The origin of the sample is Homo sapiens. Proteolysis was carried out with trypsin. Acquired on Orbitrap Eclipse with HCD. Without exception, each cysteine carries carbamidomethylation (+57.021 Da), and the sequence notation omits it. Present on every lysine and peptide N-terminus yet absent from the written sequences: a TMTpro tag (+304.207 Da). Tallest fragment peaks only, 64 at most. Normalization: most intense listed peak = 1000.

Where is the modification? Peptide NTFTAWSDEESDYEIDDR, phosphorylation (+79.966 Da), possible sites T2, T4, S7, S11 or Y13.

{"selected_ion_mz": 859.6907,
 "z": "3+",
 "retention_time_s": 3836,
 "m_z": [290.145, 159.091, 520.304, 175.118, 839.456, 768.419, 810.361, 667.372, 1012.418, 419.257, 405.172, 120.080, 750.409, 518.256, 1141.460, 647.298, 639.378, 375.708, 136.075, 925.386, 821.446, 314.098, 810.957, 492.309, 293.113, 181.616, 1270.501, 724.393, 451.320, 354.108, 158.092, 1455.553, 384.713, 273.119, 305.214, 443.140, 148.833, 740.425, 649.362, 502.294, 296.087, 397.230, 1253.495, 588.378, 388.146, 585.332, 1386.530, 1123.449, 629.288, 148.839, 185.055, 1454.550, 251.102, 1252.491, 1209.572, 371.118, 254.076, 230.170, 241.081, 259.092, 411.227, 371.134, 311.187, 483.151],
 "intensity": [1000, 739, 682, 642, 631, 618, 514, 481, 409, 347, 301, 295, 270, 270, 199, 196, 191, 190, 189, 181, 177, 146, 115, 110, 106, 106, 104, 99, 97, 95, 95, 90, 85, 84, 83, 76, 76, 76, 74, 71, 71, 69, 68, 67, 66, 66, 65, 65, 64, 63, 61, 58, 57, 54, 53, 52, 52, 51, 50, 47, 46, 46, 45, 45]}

S7 accounts for b4 at 768.419 and b5 at 839.456, which T4 cannot do. Ion(s) y8 at 1012.418, y9 at 1141.460 and y10 at 1270.501: match for S7, no match for S11. Evidence: b2 at 520.304, b4 at 768.419 and b5 at 839.456. Fits S7. Does not fit T2. The site is S7, that is, NTFTAWS[+79.9663]DEESDYEIDDR.

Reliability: secure
Explained peaks: 120.080 imm(F); 136.075 imm(Y); 158.092 y1-NH3; 159.091 imm(W); 175.118 y1; 241.081 int EE-H2O; 259.092 int EE; 273.119 y2-NH3; 290.145 y2; 293.113 int YE; 305.214 cleaved tag; 388.146 y3-NH3; 405.172 y3; 419.257 b1; 492.309 a2; 502.294 b2-H2O; 518.256 y4; 520.304 b2; 629.288 y5-H2O; 639.378 a3; 647.298 y5; 649.362 b3-H2O; 667.372 b3; 740.425 a4; 750.409 b4-H2O; 768.419 b4; 810.361 y6; 821.446 b5-H2O; 839.456 b5; 925.386 y7; 1012.418 y8; 1123.449 y9-H2O; 1141.460 y9; 1209.572 b8-H3PO4; 1252.491 y10-H2O; 1253.495 y10-H2O iso1; 1270.501 y10; 1454.550 y12-H3PO4; 1455.553 y12-H3PO4 iso1